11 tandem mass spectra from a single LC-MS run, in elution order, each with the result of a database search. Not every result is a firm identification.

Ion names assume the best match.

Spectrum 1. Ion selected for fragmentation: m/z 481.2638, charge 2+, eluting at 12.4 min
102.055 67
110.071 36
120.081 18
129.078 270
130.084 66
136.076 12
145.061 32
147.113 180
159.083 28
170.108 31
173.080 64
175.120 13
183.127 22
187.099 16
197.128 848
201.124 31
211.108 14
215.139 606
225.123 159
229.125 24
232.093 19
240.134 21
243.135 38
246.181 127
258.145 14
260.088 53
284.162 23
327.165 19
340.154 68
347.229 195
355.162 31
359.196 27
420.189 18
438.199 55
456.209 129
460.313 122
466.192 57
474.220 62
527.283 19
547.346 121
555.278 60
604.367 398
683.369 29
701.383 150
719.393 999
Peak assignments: 147.113 is y1; 347.229 is y3; 604.367 is y6; 719.393 is y7; 243.135 is b2; 130.084 is y1-NH3; 701.383 is y7-H2O; 225.123 is b2-H2O; 340.154 is b3-H2O; 102.055 is a1; 215.139 is a2; 145.061 is int. GS; 201.124 is int. SL; 232.093 is int. GSS; 240.134 is int. LGS-H2O; 258.145 is int. LGS
Sequence: ELDLGSSLK
Probability correct: 45%
Observed mass: 960.513 Da

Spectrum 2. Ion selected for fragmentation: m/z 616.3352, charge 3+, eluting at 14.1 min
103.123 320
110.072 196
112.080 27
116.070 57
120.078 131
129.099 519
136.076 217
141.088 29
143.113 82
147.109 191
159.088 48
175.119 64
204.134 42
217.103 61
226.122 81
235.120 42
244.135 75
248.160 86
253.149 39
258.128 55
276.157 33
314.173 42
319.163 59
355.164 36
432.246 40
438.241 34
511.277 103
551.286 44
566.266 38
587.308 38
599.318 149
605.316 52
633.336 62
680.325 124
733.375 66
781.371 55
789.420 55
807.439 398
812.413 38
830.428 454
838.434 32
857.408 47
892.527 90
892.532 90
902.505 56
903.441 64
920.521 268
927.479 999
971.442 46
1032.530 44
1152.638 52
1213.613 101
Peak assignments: 248.160 is y2; 605.316 is y5; 733.375 is y6; 830.428 is y7; 927.479 is y8; 807.439 is b7; 920.521 is b8; 116.070 is y2-NH3²⁺; 587.308 is y5-H2O; 812.413 is y7-H2O; 789.420 is b7-H2O; 902.505 is b8-H2O; 892.527 is a8; 355.164 is int. PQE; 551.286 is int. PPQEV; 680.325 is int. PPQEVE; 110.072 is Imm-H
Sequence: KLEHELGIPPQEVETK
Probability correct: 90%
Elemental formula: C82H135N21O27; Observed mass: 1845.984 Da

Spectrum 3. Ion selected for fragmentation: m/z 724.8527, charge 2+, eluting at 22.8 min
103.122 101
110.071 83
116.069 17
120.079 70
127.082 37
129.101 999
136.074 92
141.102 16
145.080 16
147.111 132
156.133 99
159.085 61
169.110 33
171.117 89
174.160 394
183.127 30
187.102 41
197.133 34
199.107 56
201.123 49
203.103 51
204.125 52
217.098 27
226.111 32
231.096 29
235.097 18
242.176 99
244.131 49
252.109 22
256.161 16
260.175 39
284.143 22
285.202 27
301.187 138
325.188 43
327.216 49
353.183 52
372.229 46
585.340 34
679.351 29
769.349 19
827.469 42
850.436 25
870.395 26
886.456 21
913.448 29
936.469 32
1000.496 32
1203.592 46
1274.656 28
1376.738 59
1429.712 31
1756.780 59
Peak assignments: -
Sequence: unknown
Observed mass: 1447.691 Da

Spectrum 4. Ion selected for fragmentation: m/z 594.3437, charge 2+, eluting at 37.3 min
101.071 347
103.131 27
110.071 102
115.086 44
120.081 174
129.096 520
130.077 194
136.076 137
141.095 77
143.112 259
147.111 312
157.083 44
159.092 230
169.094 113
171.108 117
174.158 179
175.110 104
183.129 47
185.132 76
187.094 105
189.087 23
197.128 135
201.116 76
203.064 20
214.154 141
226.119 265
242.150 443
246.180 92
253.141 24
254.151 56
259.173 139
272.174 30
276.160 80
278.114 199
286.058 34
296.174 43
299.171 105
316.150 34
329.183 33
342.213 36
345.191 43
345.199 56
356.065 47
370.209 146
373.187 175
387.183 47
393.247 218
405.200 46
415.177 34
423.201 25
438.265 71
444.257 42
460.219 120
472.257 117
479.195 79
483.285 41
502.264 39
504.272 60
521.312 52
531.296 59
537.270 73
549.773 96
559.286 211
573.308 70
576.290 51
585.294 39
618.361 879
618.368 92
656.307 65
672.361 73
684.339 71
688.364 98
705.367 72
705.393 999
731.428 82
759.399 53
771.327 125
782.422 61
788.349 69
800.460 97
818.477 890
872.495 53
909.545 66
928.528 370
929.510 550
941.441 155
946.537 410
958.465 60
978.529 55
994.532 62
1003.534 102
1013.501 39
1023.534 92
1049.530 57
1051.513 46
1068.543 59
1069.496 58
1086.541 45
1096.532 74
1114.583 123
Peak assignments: 147.111 is y1; 705.393 is y6; 818.477 is y7; 946.537 is y8; 242.150 is b2; 370.209 is b3; 483.285 is b4; 688.364 is y6-NH3; 800.460 is y7-H2O; 928.528 is y8-H2O; 929.510 is y8-NH3; 214.154 is a2; 342.213 is a3; 101.071 is Imm-Q
Sequence: IQQLAEMVKK
Probability correct: 25%
Observed mass: 1186.673 Da

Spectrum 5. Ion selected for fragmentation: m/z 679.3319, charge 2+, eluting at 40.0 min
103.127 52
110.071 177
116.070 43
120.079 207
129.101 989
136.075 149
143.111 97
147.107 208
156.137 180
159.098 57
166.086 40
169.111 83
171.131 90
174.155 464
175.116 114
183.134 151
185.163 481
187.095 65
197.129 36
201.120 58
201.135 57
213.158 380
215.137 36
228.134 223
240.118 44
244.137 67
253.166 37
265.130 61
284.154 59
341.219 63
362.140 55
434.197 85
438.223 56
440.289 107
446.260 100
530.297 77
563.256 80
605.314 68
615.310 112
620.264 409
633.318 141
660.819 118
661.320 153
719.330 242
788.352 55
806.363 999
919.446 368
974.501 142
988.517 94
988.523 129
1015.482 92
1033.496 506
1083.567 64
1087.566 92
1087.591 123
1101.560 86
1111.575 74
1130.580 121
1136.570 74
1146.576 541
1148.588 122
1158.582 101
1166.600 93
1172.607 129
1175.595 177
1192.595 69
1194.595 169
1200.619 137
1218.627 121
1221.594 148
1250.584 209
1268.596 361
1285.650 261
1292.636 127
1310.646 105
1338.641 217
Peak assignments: -
Sequence: none found
Observed mass: 1356.649 Da

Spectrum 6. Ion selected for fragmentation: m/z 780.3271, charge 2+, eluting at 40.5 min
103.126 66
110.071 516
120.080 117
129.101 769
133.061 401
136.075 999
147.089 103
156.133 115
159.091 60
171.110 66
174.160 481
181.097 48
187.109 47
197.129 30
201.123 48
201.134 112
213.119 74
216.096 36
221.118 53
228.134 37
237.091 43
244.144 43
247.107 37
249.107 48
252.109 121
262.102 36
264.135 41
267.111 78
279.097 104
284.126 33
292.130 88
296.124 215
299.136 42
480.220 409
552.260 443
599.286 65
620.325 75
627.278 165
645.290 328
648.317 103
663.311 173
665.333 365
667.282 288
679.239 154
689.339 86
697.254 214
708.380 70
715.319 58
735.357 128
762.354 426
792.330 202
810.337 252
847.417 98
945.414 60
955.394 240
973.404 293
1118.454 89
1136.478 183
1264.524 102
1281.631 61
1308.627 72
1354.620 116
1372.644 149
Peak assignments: -
Sequence: unknown
Observed mass: 1558.640 Da

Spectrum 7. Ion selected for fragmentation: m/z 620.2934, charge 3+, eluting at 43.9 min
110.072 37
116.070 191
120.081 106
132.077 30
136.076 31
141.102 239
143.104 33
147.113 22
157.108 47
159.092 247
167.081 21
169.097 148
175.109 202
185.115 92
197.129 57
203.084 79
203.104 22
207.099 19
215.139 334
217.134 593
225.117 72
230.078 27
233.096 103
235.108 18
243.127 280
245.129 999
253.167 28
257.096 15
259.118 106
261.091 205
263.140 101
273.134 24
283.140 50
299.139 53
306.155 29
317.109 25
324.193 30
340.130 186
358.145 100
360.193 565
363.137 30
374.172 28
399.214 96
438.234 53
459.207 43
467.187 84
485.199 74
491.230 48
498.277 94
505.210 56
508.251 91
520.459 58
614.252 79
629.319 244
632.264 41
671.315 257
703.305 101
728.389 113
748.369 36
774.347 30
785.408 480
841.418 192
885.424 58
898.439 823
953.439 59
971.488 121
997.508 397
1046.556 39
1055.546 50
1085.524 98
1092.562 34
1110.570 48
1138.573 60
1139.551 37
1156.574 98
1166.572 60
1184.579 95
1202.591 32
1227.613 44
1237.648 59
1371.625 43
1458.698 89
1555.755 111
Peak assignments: -
Sequence: unassigned
Observed mass: 1857.858 Da
A peptide near this m/z would explain some peaks: AMVPSGASTGIHEALEMR [z=3] - 203.084 is b2; 748.369 is y6; 885.424 is y7; 1156.574 is y10; 1458.698 is y14; 1555.755 is y15

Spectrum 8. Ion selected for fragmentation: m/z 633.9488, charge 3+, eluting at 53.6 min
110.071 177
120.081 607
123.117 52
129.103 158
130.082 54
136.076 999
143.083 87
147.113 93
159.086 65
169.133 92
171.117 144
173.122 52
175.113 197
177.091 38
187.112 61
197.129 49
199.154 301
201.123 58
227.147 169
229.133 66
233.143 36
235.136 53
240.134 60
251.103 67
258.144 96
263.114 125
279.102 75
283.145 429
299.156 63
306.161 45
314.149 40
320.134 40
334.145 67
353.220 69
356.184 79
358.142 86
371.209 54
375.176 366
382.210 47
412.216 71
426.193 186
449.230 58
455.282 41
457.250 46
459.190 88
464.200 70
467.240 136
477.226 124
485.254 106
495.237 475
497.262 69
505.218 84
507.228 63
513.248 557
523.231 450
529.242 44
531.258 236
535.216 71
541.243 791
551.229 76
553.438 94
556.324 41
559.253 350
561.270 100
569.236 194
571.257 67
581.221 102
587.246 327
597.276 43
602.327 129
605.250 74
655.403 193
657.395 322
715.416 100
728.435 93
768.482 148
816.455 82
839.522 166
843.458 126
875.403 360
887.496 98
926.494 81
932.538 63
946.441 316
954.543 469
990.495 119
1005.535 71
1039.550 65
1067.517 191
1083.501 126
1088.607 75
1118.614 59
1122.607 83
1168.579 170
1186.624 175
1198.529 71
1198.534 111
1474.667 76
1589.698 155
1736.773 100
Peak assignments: 875.403 is y7; 946.441 is y8; 1083.501 is y9; 1198.529 is y10; 1474.667 is y12; 1589.698 is y13; 1736.773 is y14; 283.145 is a2; 529.242 is int. YLDH; 587.246 is int. FFYE; 110.071 is Imm-H; 120.081 is Imm-F; 136.076 is Imm-Y
Sequence: YFDYLDHAGGFFYER
Probability correct: 70%
Observed mass: 1898.825 Da

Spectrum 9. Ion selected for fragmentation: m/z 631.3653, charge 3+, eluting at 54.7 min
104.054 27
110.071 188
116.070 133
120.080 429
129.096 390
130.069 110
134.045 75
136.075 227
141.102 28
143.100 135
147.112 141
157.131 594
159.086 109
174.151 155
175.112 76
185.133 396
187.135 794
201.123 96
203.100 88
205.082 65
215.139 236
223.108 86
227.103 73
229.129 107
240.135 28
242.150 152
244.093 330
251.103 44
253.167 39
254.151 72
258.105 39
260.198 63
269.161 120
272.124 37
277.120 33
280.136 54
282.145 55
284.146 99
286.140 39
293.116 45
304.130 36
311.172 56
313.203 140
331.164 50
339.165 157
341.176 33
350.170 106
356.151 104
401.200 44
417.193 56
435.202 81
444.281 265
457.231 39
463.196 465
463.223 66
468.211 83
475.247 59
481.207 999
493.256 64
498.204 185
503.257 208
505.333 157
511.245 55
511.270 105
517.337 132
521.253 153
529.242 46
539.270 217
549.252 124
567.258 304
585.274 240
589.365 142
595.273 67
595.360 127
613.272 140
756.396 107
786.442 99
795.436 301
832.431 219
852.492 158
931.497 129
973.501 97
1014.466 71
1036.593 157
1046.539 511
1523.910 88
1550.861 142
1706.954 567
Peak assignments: -
Sequence: no confident match
Observed mass: 1891.074 Da

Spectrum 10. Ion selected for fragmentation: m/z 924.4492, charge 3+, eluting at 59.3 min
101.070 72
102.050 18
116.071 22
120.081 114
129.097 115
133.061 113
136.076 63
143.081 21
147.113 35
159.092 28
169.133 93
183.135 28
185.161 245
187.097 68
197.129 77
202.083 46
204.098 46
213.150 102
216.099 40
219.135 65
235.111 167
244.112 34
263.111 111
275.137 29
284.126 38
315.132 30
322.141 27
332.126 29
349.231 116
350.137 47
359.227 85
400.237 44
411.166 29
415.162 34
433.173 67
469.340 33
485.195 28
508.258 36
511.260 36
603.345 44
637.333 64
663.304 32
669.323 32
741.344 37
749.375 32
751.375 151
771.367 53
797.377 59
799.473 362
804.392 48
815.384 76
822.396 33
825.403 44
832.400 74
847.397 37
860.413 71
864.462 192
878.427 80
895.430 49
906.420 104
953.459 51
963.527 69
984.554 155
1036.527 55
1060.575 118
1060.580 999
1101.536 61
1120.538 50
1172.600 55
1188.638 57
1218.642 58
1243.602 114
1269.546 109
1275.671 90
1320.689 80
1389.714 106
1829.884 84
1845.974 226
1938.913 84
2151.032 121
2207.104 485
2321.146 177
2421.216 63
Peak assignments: -
Sequence: none found
Observed mass: 2770.326 Da

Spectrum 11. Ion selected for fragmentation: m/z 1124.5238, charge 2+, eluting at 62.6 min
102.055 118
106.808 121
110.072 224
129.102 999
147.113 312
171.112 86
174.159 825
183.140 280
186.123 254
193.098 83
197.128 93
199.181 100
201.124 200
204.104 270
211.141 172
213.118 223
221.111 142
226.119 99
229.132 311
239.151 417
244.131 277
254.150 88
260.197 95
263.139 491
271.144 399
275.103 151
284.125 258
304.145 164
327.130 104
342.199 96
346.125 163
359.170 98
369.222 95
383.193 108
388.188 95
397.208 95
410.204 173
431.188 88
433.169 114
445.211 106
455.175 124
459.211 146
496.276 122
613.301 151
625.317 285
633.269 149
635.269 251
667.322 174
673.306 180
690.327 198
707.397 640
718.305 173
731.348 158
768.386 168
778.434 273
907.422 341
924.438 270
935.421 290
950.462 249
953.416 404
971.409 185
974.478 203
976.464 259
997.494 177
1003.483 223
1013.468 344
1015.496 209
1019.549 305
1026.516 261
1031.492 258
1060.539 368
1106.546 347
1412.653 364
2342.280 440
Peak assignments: -
Sequence: no peptide assigned
Observed mass: 2247.033 Da

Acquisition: The peptides come from proteins digested with trypsin.